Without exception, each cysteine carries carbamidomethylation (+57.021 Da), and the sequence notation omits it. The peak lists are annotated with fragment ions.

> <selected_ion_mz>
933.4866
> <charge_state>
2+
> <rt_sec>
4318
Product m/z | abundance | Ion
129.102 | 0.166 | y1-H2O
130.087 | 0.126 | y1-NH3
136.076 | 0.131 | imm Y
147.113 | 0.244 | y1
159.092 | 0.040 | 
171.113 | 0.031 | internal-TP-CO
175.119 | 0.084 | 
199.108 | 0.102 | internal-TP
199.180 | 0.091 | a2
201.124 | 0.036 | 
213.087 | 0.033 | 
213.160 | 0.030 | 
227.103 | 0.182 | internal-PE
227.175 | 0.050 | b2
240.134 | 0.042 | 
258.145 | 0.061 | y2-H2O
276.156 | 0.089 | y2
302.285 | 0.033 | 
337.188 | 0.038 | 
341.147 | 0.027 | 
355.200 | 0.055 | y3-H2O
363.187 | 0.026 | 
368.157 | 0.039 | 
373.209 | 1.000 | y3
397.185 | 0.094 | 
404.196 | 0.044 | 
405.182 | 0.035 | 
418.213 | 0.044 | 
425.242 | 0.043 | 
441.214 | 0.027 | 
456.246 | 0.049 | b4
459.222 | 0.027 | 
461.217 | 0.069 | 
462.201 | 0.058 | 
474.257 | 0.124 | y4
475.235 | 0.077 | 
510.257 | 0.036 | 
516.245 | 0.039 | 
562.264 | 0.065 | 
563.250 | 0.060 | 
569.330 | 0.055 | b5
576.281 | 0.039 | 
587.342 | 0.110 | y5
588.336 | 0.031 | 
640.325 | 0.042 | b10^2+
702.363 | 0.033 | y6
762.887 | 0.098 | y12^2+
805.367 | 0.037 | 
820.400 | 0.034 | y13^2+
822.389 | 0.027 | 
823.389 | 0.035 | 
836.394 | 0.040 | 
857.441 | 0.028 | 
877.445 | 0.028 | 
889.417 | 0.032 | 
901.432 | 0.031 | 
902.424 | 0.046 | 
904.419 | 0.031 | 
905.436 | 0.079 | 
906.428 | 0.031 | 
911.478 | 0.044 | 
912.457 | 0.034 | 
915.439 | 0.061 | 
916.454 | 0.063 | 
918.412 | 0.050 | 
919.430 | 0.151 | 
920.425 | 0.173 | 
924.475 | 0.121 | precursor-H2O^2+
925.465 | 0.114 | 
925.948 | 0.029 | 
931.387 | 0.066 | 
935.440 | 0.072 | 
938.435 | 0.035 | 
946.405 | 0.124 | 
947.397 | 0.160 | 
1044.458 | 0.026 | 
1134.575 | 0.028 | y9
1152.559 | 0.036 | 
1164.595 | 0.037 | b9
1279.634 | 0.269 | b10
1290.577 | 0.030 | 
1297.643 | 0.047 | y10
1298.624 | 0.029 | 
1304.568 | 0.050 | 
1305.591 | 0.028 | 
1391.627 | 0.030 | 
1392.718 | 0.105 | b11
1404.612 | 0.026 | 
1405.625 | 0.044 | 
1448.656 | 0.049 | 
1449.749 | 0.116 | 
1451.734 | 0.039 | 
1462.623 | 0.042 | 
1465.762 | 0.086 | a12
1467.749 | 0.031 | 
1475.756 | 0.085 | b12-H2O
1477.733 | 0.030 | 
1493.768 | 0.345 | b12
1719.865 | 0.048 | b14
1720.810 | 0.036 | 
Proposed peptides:
  LLDNIYRFEDLTPEK - confident
Modifications: none | Error: +0.8 ppm | Cleavages seen: 11 of 14 | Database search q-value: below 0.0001 | From protein: WSC domain-containing protein (Esi_0012_0076, D8LDH3) | Residues whose order the peaks leave open: R7-E9

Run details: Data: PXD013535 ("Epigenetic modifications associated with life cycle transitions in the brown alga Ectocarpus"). Species sampled: Ectocarpus siliculosus. Recorded for this sample: strain: Ec32; material: histones from isolated nuclei; extract: acid-extracted histones, SDS-PAGE gel band, protease digest. enzyme=trypsin. Precursors were fragmented using HCD; instrument: Q Exactive HF-X.